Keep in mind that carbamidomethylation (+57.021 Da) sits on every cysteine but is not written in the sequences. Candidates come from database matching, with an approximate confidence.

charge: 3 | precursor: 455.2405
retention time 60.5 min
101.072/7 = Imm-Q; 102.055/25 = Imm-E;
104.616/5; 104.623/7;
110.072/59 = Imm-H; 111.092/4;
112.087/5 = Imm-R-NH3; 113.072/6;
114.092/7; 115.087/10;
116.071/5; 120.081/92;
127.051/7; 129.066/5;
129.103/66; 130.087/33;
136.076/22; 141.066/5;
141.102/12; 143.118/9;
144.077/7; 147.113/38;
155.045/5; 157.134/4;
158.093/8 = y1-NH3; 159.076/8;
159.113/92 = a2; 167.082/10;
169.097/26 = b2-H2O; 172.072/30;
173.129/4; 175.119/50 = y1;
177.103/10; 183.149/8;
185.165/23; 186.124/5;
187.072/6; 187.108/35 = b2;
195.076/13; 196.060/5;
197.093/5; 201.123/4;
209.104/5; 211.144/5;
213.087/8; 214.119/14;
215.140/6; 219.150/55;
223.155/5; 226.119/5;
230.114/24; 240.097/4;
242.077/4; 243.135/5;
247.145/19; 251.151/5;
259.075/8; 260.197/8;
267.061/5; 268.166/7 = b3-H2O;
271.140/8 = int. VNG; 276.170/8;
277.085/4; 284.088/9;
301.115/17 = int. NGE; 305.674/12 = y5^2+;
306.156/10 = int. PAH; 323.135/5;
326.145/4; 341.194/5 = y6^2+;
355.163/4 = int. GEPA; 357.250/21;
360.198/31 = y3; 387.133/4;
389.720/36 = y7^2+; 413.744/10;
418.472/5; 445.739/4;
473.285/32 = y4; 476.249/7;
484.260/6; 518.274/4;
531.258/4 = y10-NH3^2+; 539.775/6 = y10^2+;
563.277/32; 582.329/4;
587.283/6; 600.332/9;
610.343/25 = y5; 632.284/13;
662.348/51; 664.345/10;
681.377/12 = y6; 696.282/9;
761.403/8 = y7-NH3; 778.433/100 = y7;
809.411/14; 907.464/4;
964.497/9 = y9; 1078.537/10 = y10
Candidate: VSVNGEPAHIGQR
Posterior probability: 99%
Modifications: none | Elemental formula: C57H94N20O19 | Theoretical neutral mass: 1362.7004 Da | Mass error: -0.5 ppm | Intensity explained: 41% | Protein: Pseudouridine synthase (L490_3082, A0ABR4R904) | Species: Bordetella bronchiseptica | Residues whose order the peaks leave open: V1-S2, G5-E6, G11-Q12

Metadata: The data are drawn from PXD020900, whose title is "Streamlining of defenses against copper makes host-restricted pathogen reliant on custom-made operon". Source organism: Bordetella bronchiseptica. For digestion, trypsin was used. Instrument: Q Exactive.